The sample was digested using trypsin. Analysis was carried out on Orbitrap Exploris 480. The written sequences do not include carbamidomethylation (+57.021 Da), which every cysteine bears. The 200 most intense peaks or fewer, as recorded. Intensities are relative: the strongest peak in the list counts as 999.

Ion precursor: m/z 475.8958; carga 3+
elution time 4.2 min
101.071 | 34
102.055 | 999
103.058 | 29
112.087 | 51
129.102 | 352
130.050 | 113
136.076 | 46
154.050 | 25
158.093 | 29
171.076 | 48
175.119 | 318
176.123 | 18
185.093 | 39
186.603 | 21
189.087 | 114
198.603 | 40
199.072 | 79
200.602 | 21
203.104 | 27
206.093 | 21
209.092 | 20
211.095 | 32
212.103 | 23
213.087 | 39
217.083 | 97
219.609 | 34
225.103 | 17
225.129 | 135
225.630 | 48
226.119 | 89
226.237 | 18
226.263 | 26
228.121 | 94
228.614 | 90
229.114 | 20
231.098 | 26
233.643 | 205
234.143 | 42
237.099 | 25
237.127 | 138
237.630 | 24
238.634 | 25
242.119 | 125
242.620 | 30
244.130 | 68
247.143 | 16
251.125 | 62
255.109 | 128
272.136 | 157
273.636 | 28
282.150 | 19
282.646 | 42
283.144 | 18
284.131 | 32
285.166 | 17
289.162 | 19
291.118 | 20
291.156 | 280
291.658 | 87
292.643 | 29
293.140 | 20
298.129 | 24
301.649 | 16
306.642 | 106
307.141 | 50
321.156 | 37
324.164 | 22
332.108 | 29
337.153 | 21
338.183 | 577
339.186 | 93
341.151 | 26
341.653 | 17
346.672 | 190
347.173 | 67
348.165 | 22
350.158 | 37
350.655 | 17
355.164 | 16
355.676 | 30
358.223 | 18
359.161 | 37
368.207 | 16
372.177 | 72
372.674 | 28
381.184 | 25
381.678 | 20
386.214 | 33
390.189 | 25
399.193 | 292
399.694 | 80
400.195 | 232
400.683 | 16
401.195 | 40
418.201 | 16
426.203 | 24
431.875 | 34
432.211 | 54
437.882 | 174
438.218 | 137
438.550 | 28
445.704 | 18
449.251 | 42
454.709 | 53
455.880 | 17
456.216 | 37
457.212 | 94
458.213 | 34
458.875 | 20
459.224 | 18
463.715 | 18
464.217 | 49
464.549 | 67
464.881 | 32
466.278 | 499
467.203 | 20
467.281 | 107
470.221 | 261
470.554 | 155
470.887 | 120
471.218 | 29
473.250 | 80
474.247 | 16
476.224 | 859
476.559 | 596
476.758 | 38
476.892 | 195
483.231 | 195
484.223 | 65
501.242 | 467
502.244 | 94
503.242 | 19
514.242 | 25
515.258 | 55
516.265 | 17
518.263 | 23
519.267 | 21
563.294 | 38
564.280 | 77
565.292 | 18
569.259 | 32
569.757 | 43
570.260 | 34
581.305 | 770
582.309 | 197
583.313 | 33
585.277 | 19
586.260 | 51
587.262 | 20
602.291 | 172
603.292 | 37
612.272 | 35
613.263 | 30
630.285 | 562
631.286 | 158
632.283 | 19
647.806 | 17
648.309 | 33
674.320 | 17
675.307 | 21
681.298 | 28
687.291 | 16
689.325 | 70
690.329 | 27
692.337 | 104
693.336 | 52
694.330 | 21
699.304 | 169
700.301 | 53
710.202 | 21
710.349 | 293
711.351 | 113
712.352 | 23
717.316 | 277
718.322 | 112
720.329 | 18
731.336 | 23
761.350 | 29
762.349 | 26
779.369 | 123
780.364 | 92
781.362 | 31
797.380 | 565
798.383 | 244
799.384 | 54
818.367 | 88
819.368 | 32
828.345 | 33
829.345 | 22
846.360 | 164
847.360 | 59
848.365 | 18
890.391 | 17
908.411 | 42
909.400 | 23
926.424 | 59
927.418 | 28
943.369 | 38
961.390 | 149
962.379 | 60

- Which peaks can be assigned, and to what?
  175.119	y1 +R
338.183	y2 +Y
466.278	y3 +K
233.643	y3^2+
581.305	y4 +D
291.156	y4^2+
710.349	y5 +E
355.676	y5^2+
797.380	y6 +S
399.193	y6^2+
926.424	y7 +E
463.715	y7^2+
514.242	y8^2+ +T
437.882	y10^3+ +RQ
158.093	y1-NH3
321.156	y2-NH3
449.251	y3-NH3
225.129	y3-NH3^2+
563.294	y4-H2O
564.280	y4-NH3
282.150	y4-H2O^2+
282.646	y4-NH3^2+
692.337	y5-H2O
346.672	y5-H2O^2+
779.369	y6-H2O
390.189	y6-H2O^2+
908.411	y7-H2O
909.400	y7-NH3
454.709	y7-H2O^2+
569.259	y9-H2O^2+
569.757	y9-NH3^2+
647.806	y10-NH3^2+
483.231	b4-NH3
242.119	b4-NH3^2+
612.272	b5-NH3
306.642	b5-NH3^2+
699.304	b6-NH3
350.158	b6-NH3^2+
828.345	b7-NH3
943.369	b8-NH3
470.221	p-NH3^3+
189.087	ES-CO internal
199.072	ES-H2O internal
203.104	TE-CO internal
213.087	TE-H2O internal
217.083	ES internal
231.098	TE internal
244.130	DK internal
285.166	RQ internal
332.108	SED internal
368.207	RQT-H2O internal
386.214	RQT internal
515.258	RQTE internal
101.071	immonium Q
102.055	immonium E
112.087	immonium R-NH3
136.076	immonium Y
103.058	immonium E iso1
176.123	y1 iso1
225.630	y3-NH3^2+ iso1
234.143	y3^2+ iso1
242.620	b4-NH3^2+ iso1
291.658	y4^2+ iso1
307.141	b5-NH3^2+ iso1
339.186	y2 iso1
347.173	y5-H2O^2+ iso1
399.694	y6^2+ iso1
438.218	y10^3+ iso1
438.550	y10^3+ iso2
467.281	y3 iso1
470.554	p-NH3^3+ iso1
470.887	p-NH3^3+ iso2
471.218	p-NH3^3+ iso3
516.265	RQTE internal iso1
570.260	y9-NH3^2+ iso1
582.309	y4 iso1
583.313	y4 iso2
693.336	y5-H2O iso1
700.301	b6-NH3 iso1
711.351	y5 iso1
712.352	y5 iso2
798.383	y6 iso1
799.384	y6 iso2
829.345	b7-NH3 iso1

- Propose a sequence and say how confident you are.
  NRQTESEDKYR (near certain, 99%)